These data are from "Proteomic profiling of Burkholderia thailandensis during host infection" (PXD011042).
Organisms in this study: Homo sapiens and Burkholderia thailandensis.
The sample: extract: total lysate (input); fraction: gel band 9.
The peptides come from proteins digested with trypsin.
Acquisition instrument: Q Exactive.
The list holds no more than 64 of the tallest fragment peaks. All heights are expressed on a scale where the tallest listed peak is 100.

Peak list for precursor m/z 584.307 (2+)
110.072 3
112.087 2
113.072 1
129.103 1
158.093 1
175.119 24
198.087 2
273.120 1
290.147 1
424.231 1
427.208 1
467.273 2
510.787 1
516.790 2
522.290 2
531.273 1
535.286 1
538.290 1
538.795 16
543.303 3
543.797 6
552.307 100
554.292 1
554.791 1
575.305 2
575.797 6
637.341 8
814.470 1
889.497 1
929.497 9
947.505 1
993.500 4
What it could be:
  M(+15.99)NLRPLHDR, probability 99%
Theoretical neutral mass: 1166.5979 Da
Intensity explained: 81%
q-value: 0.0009
Protein: Co-chaperonin GroES (groES, A0AAW9CYN9)
Protein's organism: Burkholderia thailandensis
Marked peaks:
110.072 → imm H
112.087 → imm R-NH3
158.093 → y1-NH3
175.119 → y1
198.087 → b2-CH4SO
273.120 → y2-NH3
290.147 → y2
427.208 → y3
467.273 → b4-CH4SO
510.787 → y8^2
531.273 → b4
552.307 → precursor-CH4SO^2
575.305 → precursor-H2O^2
575.797 → precursor-NH3^2
637.341 → y5
814.470 → b7-CH4SO
889.497 → y7-NH3
929.497 → b8-CH4SO
993.500 → b8